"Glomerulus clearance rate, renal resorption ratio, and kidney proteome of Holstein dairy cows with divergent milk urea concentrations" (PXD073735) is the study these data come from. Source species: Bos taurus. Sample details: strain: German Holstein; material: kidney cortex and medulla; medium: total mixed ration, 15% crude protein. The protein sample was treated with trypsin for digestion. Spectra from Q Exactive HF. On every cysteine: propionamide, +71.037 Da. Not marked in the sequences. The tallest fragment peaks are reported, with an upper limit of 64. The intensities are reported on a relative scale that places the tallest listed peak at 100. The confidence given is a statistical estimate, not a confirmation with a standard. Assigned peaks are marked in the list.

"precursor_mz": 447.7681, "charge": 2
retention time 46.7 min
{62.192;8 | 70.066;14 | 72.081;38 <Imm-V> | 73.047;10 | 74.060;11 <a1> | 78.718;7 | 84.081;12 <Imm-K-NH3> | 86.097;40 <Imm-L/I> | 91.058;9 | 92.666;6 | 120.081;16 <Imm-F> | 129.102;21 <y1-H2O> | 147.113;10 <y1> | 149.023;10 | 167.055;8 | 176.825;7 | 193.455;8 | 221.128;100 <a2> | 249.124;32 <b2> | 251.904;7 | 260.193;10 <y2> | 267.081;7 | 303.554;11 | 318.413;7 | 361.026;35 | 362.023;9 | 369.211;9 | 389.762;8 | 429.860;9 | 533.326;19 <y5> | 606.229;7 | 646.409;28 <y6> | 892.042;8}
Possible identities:
- TFISSVIK: 95%
Modifications: none
Elemental formula: C42H71N9O12
Monoisotopic mass: 893.5222 Da
Precursor error: -0.6 ppm
Share of listed intensity explained: 63%
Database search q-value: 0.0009
Source protein: Acidic mammalian chitinase (CHIA, Q95M17)
Taxon: Bos taurus
Order taken from the database: T1-F2, S4-V6